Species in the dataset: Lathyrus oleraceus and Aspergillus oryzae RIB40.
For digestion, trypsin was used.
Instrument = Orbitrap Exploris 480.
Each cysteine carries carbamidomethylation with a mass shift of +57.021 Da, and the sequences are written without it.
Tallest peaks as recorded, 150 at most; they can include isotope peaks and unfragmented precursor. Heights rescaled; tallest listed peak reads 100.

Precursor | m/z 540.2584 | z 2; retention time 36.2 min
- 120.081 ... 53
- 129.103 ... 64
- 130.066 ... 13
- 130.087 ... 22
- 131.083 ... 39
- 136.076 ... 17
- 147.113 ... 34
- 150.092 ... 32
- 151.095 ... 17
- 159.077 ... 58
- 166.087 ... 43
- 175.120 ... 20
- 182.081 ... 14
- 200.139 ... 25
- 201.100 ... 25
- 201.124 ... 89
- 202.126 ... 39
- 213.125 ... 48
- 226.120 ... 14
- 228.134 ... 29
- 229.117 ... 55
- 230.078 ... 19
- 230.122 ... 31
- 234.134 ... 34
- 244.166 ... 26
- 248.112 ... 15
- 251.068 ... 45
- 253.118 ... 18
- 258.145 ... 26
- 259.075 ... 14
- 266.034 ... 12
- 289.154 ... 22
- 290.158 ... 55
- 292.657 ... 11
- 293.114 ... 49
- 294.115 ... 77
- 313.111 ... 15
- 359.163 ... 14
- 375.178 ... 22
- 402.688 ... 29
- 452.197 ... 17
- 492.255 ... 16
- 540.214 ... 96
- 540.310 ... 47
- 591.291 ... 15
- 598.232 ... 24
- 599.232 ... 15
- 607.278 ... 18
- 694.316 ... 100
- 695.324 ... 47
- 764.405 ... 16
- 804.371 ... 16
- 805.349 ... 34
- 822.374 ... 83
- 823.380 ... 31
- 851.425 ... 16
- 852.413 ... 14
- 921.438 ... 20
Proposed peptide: SAVQSDVW[Dioxidation]R - strong, 90%
Modifications: dioxidation on W8 | Theoretical neutral mass: 1078.5043 Da | Precursor mass error: -1.9 ppm | Explained intensity: 29% | Protein: Glucoamylase (glaA, P36914) | Residues: 604-612 | Taxon: Aspergillus oryzae | Neutral mass: 1078.502 Da | Residues whose order the peaks leave open: S1-A2, V7-W8
Identified fragments: {"694.316": "y5", "822.374": "y6", "159.077": "b2", "695.324": "y5 M+1", "131.083": "a2", "805.349": "y6-NH3", "823.380": "y6 M+1", "402.688": "y6-H2O²⁺", "258.145": "b3", "375.178": "y2-H2O", "175.120": "y1", "921.438": "y7", "607.278": "y4", "492.255": "y3", "804.371": "y6-H2O"}